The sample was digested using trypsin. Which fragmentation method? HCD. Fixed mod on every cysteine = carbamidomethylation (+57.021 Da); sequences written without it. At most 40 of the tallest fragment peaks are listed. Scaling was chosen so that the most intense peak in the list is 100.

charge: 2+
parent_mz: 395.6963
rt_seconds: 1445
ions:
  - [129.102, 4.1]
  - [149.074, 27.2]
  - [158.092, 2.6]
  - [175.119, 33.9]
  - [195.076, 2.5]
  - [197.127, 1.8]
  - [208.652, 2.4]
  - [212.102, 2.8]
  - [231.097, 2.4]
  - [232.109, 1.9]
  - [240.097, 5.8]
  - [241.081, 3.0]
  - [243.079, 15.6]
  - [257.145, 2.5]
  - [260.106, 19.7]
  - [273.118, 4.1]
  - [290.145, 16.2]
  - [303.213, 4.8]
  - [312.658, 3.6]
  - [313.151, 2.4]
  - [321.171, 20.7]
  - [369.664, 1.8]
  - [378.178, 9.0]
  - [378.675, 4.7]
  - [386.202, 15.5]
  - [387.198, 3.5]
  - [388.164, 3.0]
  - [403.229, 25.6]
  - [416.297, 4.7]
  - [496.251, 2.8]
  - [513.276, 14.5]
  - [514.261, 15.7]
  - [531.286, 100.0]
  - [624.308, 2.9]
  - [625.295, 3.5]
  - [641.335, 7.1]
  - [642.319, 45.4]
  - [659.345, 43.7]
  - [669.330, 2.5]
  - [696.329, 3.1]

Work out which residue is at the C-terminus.
Arginine (R).

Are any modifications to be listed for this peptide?
No, there is none to report.

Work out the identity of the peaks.
175.119 -> y1 | 290.145 -> y2 | 403.229 -> y3 | 531.286 -> y4 | 659.345 -> y5 | 260.106 -> b2 | 388.164 -> b3 | 158.092 -> y1-NH3 | 273.118 -> y2-NH3 | 386.202 -> y3-NH3 | 513.276 -> y4-H2O | 514.261 -> y4-NH3 | 257.145 -> y4-H2O²⁺ | 641.335 -> y5-H2O | 642.319 -> y5-NH3 | 321.171 -> y5-H2O²⁺ | 243.079 -> b2-NH3 | 232.109 -> a2

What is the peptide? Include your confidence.
MQQLDR
Probability: 99%

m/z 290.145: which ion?
The peak at m/z 290.145 is the ion y2, which here means the last 2 residues (DR), charge 1+.